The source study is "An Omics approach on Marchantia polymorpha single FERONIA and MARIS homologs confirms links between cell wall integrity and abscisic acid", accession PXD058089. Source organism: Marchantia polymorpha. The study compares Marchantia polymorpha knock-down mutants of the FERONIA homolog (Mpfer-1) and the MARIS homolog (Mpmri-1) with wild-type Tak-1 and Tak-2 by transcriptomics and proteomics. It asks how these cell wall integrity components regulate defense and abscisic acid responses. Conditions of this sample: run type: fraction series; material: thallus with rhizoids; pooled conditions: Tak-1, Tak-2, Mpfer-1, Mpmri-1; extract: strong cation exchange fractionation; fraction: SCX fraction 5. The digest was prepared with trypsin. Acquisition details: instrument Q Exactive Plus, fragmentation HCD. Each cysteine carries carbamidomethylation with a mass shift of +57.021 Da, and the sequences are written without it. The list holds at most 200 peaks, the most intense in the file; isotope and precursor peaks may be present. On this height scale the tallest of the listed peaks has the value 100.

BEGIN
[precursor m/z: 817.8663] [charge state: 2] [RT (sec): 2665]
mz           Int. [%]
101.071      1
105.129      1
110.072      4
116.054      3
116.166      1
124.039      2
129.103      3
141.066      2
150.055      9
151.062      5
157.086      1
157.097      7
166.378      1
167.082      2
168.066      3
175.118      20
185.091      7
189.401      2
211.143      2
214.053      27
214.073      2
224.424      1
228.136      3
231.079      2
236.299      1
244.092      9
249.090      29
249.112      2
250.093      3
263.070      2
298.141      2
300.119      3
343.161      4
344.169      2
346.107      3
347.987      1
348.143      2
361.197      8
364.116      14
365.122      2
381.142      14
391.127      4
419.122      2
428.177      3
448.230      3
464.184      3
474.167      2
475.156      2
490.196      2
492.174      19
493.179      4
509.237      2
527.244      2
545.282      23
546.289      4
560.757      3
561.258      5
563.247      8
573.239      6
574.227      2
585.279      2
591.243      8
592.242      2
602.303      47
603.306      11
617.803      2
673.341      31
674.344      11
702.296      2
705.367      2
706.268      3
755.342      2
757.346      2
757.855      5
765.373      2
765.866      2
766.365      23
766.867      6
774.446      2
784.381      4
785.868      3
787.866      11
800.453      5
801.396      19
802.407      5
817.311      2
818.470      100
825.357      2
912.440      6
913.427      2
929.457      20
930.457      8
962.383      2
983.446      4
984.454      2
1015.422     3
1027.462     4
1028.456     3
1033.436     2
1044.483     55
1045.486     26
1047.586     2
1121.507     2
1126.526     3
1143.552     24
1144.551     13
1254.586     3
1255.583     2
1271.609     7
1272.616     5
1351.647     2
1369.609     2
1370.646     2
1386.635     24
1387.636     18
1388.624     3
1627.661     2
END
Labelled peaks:
101.07,imm Q
175.12,y1
185.09,b2-CH4SO
228.14,int(QV)
231.08,b2-H2O
244.09,int(DQ)
249.09,b2
250.09,b2 isotope
263.07,int(M[Oxidation]D)
300.12,b3-CH4SO
343.16,int(DQV)
344.17,y2-NH3
346.11,b3-H2O
361.20,y2
364.12,b3
365.12,b3 isotope
391.13,int(M[Oxidation]DQ)
428.18,b4-CH4SO
448.23,y3
474.17,b4-H2O
490.20,int(M[Oxidation]DQV)
492.17,b4
493.18,b4 isotope
527.24,b5-CH4SO
545.28,y4
546.29,y4 isotope
563.25,a5
585.28,y5-NH3
591.24,b5
592.24,b5 isotope
602.30,y5
603.31,y5 isotope
673.34,y6
674.34,y6 isotope
706.27,b6
785.87,precursor-CH4SO^2
801.40,y7
802.41,y7 isotope
929.46,y8
930.46,y8 isotope
962.38,b8
1015.42,b9-H2O
1027.46,y9-NH3
1044.48,y9
1045.49,y9 isotope
1126.53,y10-NH3
1143.55,y10
1144.55,y10 isotope
1254.59,y11-NH3
1255.58,y11-NH3 isotope
1271.61,y11
1272.62,y11 isotope
1369.61,y12-NH3
1386.64,y12
1387.64,y12 isotope
Best match: TM[Oxidation]DQVDQQAGPSWR
Reliability: 0.99
Lower-ranked matches: nothing close
Modifications: oxidation on M2 | Monoisotopic mass: 1633.7155 Da | Neutral mass: 1633.718 Da | Order taken from the database: T1-M2